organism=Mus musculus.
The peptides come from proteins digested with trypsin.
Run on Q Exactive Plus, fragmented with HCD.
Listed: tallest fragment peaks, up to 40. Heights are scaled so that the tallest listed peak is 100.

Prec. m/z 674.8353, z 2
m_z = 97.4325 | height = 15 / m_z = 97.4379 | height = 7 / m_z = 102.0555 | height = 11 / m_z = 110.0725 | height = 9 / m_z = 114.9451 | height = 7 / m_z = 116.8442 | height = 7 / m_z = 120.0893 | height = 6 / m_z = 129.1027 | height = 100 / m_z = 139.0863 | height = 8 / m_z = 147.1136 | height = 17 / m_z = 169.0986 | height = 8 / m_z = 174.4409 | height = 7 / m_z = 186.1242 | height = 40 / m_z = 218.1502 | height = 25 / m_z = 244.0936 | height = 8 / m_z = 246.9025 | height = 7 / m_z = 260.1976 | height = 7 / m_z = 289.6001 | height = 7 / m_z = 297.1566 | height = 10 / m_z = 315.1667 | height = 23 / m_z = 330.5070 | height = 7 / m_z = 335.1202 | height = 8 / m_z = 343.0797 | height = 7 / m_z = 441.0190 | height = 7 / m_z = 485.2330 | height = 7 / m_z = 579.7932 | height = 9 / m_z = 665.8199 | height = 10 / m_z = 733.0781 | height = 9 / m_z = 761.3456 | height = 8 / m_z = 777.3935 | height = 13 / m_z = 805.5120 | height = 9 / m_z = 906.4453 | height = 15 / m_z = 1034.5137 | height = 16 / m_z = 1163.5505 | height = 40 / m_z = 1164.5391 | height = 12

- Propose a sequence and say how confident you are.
  #1 GKEQESEELTAK (secure, 99%)

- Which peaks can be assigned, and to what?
    102.06 imm. E
  129.10 y1-H2O
  147.11 y1
  169.10 b2-NH3
  186.12 b2
  218.15 y2
  297.16 b3-H2O
  315.17 b3
  665.82 prec-H2O²⁺
  777.39 y7
  906.45 y8
  1034.51 y9
  1163.55 y10

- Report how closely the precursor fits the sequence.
  The mass error is +3.2 ppm, as the calculated m/z is 674.8332.